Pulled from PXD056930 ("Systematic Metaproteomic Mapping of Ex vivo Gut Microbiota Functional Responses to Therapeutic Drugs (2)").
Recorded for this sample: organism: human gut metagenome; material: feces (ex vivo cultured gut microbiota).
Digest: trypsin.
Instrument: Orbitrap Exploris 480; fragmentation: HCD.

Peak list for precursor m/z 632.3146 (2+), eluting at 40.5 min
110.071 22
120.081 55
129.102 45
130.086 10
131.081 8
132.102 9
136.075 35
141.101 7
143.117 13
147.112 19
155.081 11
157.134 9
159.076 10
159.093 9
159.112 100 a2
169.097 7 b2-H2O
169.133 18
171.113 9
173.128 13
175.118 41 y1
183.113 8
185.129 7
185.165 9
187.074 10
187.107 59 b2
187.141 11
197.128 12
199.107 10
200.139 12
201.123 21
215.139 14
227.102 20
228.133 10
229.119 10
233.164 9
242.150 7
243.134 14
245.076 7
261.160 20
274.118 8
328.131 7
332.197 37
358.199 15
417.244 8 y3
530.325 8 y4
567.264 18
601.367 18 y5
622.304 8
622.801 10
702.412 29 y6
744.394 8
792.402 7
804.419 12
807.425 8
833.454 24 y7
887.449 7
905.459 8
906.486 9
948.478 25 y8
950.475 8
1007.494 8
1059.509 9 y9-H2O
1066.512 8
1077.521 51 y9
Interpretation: SVEDMTALLER
How sure: very high, 99%
Mods: none
Molecular formula: C52H90N14O20S
Calculated mass: 1262.6177 Da
Precursor mass error: -2.4 ppm
Backbone bonds with an ion: 8 of 10
Precursor neutral mass: 1262.615 Da